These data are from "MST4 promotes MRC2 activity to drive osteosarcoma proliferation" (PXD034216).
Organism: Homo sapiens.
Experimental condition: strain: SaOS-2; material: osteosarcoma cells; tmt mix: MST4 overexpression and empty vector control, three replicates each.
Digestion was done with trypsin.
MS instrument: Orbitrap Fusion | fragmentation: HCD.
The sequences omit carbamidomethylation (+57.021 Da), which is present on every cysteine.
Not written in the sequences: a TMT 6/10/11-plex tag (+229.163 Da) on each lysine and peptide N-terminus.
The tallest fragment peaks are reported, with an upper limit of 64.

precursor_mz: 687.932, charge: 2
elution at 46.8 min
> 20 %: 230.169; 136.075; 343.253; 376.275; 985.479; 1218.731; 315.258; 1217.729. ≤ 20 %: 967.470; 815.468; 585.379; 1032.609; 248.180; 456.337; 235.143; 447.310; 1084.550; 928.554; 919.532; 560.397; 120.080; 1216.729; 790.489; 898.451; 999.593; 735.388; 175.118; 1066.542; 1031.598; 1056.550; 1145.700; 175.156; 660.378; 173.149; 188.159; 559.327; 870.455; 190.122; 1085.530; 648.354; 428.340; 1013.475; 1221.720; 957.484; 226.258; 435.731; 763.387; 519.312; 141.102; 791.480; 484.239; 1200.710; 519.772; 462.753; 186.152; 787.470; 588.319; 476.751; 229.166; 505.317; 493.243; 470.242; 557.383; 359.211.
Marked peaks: 230.17 whole tag; 315.26 a1+; 343.25 b1+; 376.28 y1+; 428.34 a2+; 447.31 y2+; 456.34 b2+; 557.38 a3+; 560.40 y3+; 585.38 b3+; 787.47 a5+; 790.49 y5+; 815.47 b5+; 919.53 y6+; 928.55 b6+; 999.59 b7+; 1032.61 y7+
Sequence: LIETELAK
Confidence in the match: almost certain, 98%
Lower-ranked matches: nothing close
Calculated mass: 1373.8536 Da
Bond coverage: 6 of 7
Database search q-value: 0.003
From protein: Microtubule cross-linking factor 2 (MTCL2, O94964)
Measured neutral mass: 1373.849 Da
Residues the ladder does not order: T4-E5